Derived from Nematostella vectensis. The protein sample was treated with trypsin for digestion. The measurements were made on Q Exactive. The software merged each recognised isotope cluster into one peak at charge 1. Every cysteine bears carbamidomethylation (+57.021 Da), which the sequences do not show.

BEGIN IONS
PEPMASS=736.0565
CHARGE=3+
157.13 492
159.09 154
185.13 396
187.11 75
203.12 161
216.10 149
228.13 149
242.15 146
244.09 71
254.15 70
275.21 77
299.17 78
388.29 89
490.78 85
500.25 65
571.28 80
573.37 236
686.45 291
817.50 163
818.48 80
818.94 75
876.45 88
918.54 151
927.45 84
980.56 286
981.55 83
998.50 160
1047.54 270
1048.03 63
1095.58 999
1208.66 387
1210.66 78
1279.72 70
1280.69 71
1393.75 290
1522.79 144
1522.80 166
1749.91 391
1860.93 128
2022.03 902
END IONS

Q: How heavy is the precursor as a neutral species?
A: 2205.148 Da, from (m/z − 1.00728) × 3.

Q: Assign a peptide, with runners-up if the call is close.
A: IAGSQNLENAIDYMLNALKK (99%)

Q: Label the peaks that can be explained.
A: 1095.58 (y9); 2022.03 (y18); 157.13 (a2); 185.13 (b2); 1749.91 (y15); 1208.66 (y10); 686.45 (y6); 1393.75 (y12); 980.56 (y8); 573.37 (y5); 817.50 (y7); 998.50 (b10); 228.13 (NL internal); 216.10 (SQ internal); 242.15 (b3); 1522.79 (y13); 1860.93 (y16-NH3); 388.29 (y3); 490.78 (y8++); 927.45 (b9); 571.28 (b6); 299.17 (NAI internal); 275.21 (y2); 244.09 (EN internal); 1279.72 (y11)